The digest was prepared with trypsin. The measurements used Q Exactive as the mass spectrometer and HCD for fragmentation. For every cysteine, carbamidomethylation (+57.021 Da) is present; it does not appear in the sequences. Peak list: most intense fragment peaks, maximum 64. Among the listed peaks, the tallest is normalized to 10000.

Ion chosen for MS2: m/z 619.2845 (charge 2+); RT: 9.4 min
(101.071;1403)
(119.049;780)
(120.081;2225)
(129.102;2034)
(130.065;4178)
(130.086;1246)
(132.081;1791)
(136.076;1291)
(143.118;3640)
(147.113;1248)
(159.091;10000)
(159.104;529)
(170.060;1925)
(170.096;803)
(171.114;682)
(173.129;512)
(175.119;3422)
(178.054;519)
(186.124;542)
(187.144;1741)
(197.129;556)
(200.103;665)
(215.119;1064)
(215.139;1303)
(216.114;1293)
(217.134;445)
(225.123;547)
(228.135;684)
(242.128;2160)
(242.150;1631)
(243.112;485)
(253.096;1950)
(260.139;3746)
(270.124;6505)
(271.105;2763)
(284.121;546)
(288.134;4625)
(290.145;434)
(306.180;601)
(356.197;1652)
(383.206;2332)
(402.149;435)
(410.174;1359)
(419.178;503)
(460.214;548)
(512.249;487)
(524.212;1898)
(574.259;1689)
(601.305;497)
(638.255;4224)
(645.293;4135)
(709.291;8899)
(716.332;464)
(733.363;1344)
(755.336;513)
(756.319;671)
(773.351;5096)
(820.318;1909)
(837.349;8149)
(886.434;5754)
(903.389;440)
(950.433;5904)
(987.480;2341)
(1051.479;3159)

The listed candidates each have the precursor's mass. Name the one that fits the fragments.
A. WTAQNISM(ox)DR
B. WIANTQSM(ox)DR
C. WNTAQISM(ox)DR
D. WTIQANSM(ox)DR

It is D, WTIQANSM(ox)DR. Compare the matched b and y ions: 6 for A, 4 for B, 4 for C and 10 for D.

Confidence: 99%
Assignments: imm(W) 159.091, y6 709.291, y7 837.349, b2-H2O 270.124, y8 950.433, y8-CH4SO 886.434, y7-CH4SO 773.351, b2 288.134, y5 638.255, y6-CH4SO 645.293, a2 260.139, y1 175.119, y9 1051.479, y9-CH4SO 987.480, b3-H2O 383.206, y7-NH3 820.318, y4 524.212, int(TI-CO) 187.144, y5-CH4SO 574.259, int(IQ) 242.150, imm(Q) 101.071, y7-H2O^2+ 410.174, int(TI) 215.139, int(QA) 200.103, int(TI-H2O) 197.129, y4-CH4SO 460.214, y7^2+ 419.178, b4-NH3 512.249, y2 290.145